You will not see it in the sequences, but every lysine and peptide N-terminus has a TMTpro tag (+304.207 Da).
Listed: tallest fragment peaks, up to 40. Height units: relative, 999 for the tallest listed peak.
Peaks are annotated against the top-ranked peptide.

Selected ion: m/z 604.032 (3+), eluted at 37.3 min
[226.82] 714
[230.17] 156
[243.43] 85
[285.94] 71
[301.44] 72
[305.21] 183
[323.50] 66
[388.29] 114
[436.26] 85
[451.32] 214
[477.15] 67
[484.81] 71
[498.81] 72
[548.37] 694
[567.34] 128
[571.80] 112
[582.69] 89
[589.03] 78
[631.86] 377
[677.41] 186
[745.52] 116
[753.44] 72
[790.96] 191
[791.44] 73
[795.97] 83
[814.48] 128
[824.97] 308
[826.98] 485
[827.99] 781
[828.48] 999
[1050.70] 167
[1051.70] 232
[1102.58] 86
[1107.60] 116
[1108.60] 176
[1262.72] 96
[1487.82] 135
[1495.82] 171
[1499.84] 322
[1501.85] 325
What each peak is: y1 +K = 451.32 | y2 +P = 548.37 | y3 +E = 677.41 | y4 +H = 814.48 | b1 +M = 436.26 | b4++ +GAK = 498.81 | b5++ +H = 567.34 | b6 +E = 1262.72 | b6++ = 631.86 | tag ion = 305.21
First choice: MGAKHEPK
Confidence in the match: 0.99
Modifications: only the fixed ones
Monoisotopic mass: 1809.0753 Da
Cleavages seen: 5 of 7
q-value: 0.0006
Protein: Small ribosomal subunit protein bS16 (rpsP, P62227)
Residues the ladder does not order: G2-K4

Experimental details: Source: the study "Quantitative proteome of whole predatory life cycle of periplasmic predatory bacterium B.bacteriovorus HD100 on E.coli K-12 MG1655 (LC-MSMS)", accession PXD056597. The material is from Bdellovibrio bacteriovorus HD100. The sample: strain: HD100 and K-12 MG1655; material: cell pellet; genotype: wild type; medium: Ca/HEPES buffer. Cleavage enzyme: trypsin. Source instrument: Orbitrap Fusion Lumos.